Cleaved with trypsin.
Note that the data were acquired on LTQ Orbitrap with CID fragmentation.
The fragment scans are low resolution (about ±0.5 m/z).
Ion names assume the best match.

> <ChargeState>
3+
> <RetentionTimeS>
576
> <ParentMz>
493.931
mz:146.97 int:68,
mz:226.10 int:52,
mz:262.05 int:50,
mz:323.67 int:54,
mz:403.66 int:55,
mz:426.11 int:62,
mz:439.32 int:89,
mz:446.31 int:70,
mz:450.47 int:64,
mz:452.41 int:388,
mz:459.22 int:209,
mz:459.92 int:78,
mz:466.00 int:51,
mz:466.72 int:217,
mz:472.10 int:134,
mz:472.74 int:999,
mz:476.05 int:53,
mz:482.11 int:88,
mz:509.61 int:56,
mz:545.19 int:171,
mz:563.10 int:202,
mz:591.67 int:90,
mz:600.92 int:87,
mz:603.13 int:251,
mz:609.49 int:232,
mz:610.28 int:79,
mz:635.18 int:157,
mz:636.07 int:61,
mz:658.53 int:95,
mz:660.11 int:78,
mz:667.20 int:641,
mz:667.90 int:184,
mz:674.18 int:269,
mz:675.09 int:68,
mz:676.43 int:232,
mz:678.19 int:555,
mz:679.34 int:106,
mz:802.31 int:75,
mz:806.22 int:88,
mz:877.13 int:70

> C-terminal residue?
K = lysine.

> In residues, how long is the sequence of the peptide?
It has 13 residues.

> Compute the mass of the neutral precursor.
M = (m/z − 1.00728) × 3 = 1478.771 Da.

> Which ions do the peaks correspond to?
146.97: y1 | 262.05: y2 | 403.66: y7^2+ | 439.32: y8^2+ | 459.22: b8^2+ | 472.10: b4-H2O | 509.61: b9^2+ | 545.19: y10^2+ | 563.10: y5 | 603.13: b5 | 609.49: y11^2+ or b11^2+ | 667.20: b12^2+ or y12^2+ | 674.18: b6 | 675.09: b6 isotope | 678.19: y6 | 679.34: y6 isotope | 802.31: b7 | 806.22: y7

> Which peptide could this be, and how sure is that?
M(+15.99)DKVIAKDTTVDK 99%

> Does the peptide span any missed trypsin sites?
It contains 2, located after K3 and K7.

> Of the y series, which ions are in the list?
y1, y2, y5, y6, y7, y8 and y10.